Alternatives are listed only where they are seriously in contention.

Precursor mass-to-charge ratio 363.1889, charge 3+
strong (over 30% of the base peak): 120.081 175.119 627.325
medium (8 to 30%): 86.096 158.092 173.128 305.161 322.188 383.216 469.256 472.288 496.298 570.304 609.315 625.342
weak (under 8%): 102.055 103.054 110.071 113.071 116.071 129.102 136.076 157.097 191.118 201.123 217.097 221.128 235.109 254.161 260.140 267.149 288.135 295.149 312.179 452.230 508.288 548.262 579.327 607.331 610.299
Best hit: FDSLEIAHR (0.98)
PTMs: none; Molecular formula: C48H74N14O15; Monoisotopic mass: 1086.5458 Da; Error: -0.9 ppm; Bonds covered: 5 of 8; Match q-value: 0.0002; Taxon: Toxoplasma gondii; Measured neutral mass: 1086.545 Da
Fragment assignments: Imm-L/I 86.10 | Imm-E 102.06 | Imm-H 110.07 | Imm-F 120.08 | y1-NH3 158.09 | int(SL-CO) 173.13 | y1 175.12 | int(SL) 201.12 | a2 235.11 | y2-NH3 295.15 | y2 312.18 | int(IAH) 322.19 | y3 383.22 | y4 496.30 | y5-H2O 607.33 | y5 625.34

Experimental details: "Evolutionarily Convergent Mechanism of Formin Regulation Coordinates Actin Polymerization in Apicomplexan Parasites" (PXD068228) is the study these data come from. In terms of species, the sample is from Toxoplasma gondii ME49. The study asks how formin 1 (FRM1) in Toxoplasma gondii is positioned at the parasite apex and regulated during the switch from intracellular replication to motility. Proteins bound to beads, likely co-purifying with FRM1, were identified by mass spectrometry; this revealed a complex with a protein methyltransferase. The sample: strain: ME49; extract: in-gel tryptic digest. Enzyme: trypsin. Analysis was carried out on Orbitrap Eclipse.